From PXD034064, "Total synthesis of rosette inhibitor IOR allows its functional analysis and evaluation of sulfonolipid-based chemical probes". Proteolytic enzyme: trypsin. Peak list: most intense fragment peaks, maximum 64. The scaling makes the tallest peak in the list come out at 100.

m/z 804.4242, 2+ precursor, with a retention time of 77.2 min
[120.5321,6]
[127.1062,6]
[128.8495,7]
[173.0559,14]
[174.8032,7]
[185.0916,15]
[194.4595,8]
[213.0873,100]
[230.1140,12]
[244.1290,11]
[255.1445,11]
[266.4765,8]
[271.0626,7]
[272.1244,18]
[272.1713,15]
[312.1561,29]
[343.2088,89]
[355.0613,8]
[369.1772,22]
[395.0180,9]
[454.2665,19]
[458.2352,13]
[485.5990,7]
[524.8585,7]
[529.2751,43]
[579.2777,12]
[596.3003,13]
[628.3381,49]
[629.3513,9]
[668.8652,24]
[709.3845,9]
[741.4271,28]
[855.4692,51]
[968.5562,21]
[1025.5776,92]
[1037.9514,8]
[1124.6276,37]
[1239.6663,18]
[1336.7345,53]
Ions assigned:
272.1713 y2
343.2088 y3
458.2352 y4
529.2751 y5
628.3381 y6
741.4271 y7
855.4692 y8
968.5562 y9
1025.5776 y10
1124.6276 y11
1239.6663 y12
1336.7345 y13
668.8652 y13++
173.0559 b2
272.1244 b3
369.1772 b4
255.1445 y2-NH3
709.3845 y14-H2O++
244.1290 a3
185.0916 int(PD-CO)
213.0873 int(PD)
312.1561 int(VPD)
596.3003 int(PDVGLN)
Interpretation: DGVPDVGLNLVAN[Deamidated]APR, 99%
Modified residues: deamidation on N13 | Molecular formula: C69H114N20O24 | Theoretical neutral mass: 1606.8315 Da | Backbone bonds with an ion: 13 of 15 | Neutral mass: 1606.834 Da